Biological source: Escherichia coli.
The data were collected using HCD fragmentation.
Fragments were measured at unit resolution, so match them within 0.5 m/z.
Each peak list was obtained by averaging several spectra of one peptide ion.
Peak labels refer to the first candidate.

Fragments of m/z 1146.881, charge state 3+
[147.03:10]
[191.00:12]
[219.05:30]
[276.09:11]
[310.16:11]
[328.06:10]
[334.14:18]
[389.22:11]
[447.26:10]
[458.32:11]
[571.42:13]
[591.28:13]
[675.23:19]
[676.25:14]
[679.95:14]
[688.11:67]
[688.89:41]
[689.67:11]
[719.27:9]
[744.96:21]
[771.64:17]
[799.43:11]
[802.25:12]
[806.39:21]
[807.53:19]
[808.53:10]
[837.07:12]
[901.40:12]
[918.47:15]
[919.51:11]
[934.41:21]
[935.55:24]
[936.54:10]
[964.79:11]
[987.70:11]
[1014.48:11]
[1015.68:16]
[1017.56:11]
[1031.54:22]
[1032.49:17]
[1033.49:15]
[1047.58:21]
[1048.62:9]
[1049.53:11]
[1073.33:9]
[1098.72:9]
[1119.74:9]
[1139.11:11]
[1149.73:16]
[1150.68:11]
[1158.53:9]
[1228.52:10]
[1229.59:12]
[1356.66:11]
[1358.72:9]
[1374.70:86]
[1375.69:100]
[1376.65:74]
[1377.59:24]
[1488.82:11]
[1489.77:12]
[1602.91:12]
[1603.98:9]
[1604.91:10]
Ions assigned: 147.03: y1 | 219.05: b2 | 276.09: y2 | 389.22: y3 | 447.26: b4 | 591.28: y5 | 675.23: b6 | 688.11: y12++ or b12++ | 719.27: y6 | 806.39: y7 | 901.40: b8-NH3 | 918.47: b8 | 934.41: y8 | 1014.48: b9-NH3 | 1031.54: b9 | 1032.49: b9 13C | 1047.58: y9 | 1048.62: y9 13C | 1228.52: b11-H2O | 1229.59: b11-NH3 | 1356.66: b12-H2O or y12-H2O | 1374.70: y12 or b12 | 1489.77: b13
Peptide call: AFLDEVDQLSQQN[+0.9840]ISM[+15.9949]DLPETLQSQAMLEK
How sure: 0.95
PTMs: deamidation on N13 and oxidation on M16
Elemental formula: C146H236N36O55S2
Monoisotopic mass: 3437.6218 Da
Bonds covered: 14 of 29
Protein match: Protein HemX (hemX, P09127)
Organism: Escherichia coli